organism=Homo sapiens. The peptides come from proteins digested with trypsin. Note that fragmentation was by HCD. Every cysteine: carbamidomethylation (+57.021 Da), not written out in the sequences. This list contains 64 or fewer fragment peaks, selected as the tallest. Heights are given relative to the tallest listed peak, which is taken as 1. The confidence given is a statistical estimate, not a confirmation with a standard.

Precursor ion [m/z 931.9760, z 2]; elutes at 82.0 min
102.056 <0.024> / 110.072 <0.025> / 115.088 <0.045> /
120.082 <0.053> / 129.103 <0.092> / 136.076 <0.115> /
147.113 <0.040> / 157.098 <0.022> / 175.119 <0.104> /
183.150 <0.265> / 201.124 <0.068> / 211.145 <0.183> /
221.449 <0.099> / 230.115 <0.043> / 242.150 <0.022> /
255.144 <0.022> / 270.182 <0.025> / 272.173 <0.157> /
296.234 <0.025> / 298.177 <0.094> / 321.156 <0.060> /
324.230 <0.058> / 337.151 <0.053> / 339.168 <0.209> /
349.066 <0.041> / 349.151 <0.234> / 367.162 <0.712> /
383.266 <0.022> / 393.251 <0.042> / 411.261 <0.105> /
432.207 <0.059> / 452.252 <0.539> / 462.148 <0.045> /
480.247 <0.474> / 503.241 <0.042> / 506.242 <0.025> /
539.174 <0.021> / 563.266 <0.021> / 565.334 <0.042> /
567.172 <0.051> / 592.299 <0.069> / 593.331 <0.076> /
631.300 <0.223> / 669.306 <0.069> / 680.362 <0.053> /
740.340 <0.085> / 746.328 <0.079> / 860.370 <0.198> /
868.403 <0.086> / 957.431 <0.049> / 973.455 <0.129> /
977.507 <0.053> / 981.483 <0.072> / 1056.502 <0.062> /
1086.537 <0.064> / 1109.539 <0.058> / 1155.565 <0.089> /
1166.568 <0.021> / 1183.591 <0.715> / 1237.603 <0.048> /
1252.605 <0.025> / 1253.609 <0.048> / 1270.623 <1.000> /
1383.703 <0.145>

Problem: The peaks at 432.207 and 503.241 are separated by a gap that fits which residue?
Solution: The gap is 71.034, which matches alanine (A), residue mass 71.037.

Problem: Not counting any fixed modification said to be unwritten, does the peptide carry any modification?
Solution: Modified: yes (cyclisation to pyroglutamate on the N-terminus).

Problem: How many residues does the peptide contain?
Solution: It has 17 residues.

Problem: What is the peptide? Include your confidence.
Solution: (-17.03)-QASPLISPLLNDQACPR, probability 99%

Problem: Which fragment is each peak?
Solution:
175.12: y1
183.15: internal PL-CO
201.12: internal IS
211.15: internal PL
255.14: y2-NH3
272.17: y2
298.18: internal SPL
324.23: internal PLI
339.17: a4
349.15: b4-H2O
367.16: b4
411.26: internal SPLI
432.21: y3
452.25: a5
480.25: b5
503.24: y4
565.33: a6
592.30: y10²⁺
593.33: b6
631.30: y5
680.36: b7
746.33: y6
860.37: y7
973.46: y8
1086.54: y9
1166.57: y10-NH3
1183.59: y10
1252.61: y11-H2O
1253.61: y11-NH3
1270.62: y11
1383.70: y12

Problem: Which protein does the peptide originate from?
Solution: FERM, ARHGEF and pleckstrin domain-containing protein 1 (FARP1, Q9Y4F1), residues 508 to 524.